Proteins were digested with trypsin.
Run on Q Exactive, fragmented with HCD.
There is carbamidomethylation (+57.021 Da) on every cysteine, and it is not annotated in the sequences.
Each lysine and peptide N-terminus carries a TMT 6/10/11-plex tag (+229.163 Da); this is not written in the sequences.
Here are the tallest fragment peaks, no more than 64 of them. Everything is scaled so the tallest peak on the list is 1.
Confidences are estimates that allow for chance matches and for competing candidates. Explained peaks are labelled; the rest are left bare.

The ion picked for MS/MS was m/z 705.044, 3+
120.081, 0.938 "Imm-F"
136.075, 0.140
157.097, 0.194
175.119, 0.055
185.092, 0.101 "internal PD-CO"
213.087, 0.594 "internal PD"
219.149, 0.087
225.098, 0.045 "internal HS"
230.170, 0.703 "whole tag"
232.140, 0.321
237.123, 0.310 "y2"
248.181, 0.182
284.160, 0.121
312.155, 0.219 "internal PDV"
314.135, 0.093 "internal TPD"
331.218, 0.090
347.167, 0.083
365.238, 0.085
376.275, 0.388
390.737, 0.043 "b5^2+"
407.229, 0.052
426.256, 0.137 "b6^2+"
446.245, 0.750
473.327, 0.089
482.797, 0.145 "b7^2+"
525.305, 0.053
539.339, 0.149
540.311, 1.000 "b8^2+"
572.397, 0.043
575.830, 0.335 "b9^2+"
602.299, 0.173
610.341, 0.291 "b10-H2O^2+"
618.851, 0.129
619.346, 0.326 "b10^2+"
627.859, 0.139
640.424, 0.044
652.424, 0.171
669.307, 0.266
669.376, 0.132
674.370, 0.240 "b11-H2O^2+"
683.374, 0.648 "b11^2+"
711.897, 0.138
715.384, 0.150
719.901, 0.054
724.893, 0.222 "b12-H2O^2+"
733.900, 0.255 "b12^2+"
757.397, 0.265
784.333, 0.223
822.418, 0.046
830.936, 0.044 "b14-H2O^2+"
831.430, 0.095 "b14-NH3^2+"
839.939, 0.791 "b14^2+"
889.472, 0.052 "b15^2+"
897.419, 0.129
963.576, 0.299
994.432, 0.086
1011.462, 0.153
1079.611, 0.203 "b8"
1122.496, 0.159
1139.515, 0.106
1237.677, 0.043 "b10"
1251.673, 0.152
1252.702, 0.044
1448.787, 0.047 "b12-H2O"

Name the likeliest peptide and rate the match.
RGIHSAIDASQTPDVVFA
Estimated probability: 99%
Next best: none

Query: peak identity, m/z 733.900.
The signal at m/z 733.900 is annotated b12^2+: the first 12 residues (RGIHSAIDASQT), charge 2+.

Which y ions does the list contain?
y2.

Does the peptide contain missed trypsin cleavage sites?
The chain stayed uncut after R1, which makes 1.